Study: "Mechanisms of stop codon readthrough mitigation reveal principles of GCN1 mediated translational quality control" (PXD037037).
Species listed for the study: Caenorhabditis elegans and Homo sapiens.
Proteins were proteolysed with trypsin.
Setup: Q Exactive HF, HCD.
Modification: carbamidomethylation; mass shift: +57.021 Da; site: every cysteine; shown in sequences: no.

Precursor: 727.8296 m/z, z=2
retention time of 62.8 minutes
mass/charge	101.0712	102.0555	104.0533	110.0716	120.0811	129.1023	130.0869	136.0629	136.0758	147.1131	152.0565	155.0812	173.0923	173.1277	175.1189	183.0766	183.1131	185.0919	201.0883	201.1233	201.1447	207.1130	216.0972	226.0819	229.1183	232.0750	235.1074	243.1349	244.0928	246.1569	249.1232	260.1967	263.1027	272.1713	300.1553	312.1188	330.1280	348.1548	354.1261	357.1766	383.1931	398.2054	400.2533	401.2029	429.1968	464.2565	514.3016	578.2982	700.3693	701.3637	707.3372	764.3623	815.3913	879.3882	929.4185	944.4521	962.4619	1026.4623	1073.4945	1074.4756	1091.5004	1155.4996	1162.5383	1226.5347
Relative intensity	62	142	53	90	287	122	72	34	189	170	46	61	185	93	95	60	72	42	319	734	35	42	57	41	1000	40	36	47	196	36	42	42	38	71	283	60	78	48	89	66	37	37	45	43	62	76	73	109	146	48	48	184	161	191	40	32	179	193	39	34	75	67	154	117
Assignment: VEAEFDGENGM(+15.99)IK
Est. probability: 99%
PTMs: oxidation on M11; Chemical formula: C61H95N15O24S; Matched intensity: 78%; Species: Caenorhabditis elegans; Order taken from the database: V1-E2, G10-M11
What each peak is:
ion	m/z
b2	229.12
a2	201.12
int. EA	201.09
immonium F	120.08
b3	300.16
int. EN	244.09
y9	1026.46
y8	879.39
int. EA-CO	173.09
y7	764.36
y9-CH4SO	962.46
y1	147.11
y8-CH4SO	815.39
y11-CH4SO	1162.54
immonium E	102.06
y1-H2O	129.10
y11	1226.53
y5	578.30
int. EAE	330.13
y4	464.26
y10-CH4SO	1091.50
y5-CH4SO	514.30
y1-NH3	130.09
y10	1155.50
b4	429.20
int. EA-H2O	183.08
int. EAE-H2O	312.12
int. EN-CO	216.10
immonium M	104.05
int. AEF	348.15
y6	707.34
y4-CH4SO	400.25
a4	401.20
y2	260.20
int. EN-H2O	226.08
int. FD	263.10
int. FD-CO	235.11